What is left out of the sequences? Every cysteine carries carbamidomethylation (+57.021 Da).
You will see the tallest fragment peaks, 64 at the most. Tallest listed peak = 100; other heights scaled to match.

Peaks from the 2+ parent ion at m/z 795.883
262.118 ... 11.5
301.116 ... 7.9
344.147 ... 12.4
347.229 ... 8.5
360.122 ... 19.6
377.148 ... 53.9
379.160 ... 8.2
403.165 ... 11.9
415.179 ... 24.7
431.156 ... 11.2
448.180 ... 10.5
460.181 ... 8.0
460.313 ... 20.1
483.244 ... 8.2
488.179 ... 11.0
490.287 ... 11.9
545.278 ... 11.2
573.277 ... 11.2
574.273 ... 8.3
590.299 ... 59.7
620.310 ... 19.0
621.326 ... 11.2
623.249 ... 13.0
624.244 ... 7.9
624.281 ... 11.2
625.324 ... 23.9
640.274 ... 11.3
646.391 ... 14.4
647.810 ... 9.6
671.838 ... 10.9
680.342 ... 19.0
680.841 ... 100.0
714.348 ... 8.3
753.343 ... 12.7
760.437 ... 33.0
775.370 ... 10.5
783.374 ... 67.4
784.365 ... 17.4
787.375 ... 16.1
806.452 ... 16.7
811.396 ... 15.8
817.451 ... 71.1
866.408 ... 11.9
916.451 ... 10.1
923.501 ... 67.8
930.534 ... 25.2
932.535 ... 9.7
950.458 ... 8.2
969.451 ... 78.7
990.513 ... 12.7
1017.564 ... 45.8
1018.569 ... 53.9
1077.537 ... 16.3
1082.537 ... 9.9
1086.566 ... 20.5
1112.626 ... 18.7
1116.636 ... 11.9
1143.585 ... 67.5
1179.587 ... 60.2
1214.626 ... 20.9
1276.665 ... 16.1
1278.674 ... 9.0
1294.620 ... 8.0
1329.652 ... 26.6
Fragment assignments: 347.23 [y3 +LSK] | 460.31 [y4 +L] | 646.39 [y5 +W] | 760.44 [y6 +N] | 923.50 [y7 +Y] | 1086.57 [y8 +Y] | 1143.59 [y9 +G] | 1214.63 [y10 +A] | 1329.65 [y11 +D] | 262.12 [b2 +FN] | 377.15 [b3 +D] | 448.18 [b4 +A] | 360.12 [b3-NH3] | 431.16 [b4-NH3] | 488.18 [b5-NH3] | 787.38 [p-NH3++] | 301.12 [int(NDA)]
Hits:
- FNDAGYYNWLLSK: 99%
Mods: none; Chemical formula: C76H103N17O21; Calculated mass: 1589.7514 Da; Bonds covered: 9 of 12; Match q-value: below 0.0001
Likely also present: ELACVSLPVMITEK [z=2] - 490.29 [y4] | 621.33 [y5] | 817.45 [y7] | 930.53 [y8] | 1017.56 [y9] | 1116.64 [y10] | 1276.67 [y11]

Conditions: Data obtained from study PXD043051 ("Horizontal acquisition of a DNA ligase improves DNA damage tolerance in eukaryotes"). Derived from Adineta vaga. Experimental condition: material: whole animal soluble protein extract. Protease for the digest: trypsin. Which instrument? timsTOF Pro.